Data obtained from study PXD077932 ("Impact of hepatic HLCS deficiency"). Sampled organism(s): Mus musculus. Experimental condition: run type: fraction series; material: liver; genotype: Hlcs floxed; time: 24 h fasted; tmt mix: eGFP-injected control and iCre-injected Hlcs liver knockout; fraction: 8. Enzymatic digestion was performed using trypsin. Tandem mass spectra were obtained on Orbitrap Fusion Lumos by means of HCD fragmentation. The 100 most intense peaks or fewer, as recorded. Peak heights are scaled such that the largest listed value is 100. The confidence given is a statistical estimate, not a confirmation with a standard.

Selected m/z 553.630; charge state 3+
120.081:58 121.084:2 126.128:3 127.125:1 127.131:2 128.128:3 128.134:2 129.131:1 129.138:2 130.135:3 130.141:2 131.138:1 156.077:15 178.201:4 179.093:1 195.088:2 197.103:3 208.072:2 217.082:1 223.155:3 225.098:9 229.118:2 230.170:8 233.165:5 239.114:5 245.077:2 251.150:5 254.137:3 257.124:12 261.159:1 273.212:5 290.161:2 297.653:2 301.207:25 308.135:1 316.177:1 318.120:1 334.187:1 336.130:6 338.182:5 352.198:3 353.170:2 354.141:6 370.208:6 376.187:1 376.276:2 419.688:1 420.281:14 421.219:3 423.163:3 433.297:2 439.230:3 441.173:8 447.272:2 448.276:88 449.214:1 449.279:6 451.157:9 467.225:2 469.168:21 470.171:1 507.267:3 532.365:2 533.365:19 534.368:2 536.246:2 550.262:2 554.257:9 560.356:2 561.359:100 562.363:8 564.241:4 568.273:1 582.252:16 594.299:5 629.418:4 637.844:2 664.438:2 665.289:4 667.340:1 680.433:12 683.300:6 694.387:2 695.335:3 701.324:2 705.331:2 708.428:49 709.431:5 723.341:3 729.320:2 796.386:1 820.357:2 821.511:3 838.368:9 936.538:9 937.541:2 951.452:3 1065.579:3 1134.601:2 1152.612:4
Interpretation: (+229.16)-AFIFIDESHITH
Certainty: high
Other contenders: nothing close
Modifications: a TMT 6/10/11-plex tag on the N-terminus
Molecular formula: C75[13C]4H116N17[15N]O21
Share of listed intensity explained: 84%
Cleavages seen: 11 of 11
Measured neutral mass: 1657.868 Da
Specificity: one end was not made by the enzyme
Order not shown by the fragments: none
Peak identities:
156.077: y1
257.124: y2
370.208: y3
507.267: y4
254.137: y4++
594.299: y5
297.653: y5++
723.341: y6
838.368: y7
419.688: y7++
951.452: y8
301.207: b1
448.276: b2
561.359: b3
708.428: b4
821.511: b5
936.538: b6
1065.579: b7
1152.612: b8
239.114: y2-H2O
352.198: y3-H2O
705.331: y6-H2O
353.170: y6-H2O++
820.357: y7-H2O
467.225: y8-H2O++
1134.601: b8-H2O
273.212: a1
420.281: a2
533.365: a3
680.433: a4
197.103: internal SH-CO
217.082: internal ES
223.155: internal HI-CO
225.098: internal SH
229.118: internal ID
233.165: internal FI-CO
245.077: internal DE
251.150: internal HI
261.159: internal FI
336.130: internal ESH-H2O
338.182: internal SHI
354.141: internal ESH
376.187: internal FID
439.230: internal SHIT
469.168: internal DESH
120.081: imm(F)
230.170: whole tag
126.128: tag reporter
127.125: tag reporter
127.131: tag reporter
128.128: tag reporter
128.134: tag reporter
129.131: tag reporter
129.138: tag reporter
130.135: tag reporter
130.141: tag reporter
131.138: tag reporter
121.084: imm(F) iso1
449.279: b2 iso1
470.171: internal DESH iso1
534.368: a3 iso1
562.363: b3 iso1
709.431: b4 iso1
937.541: b6 iso1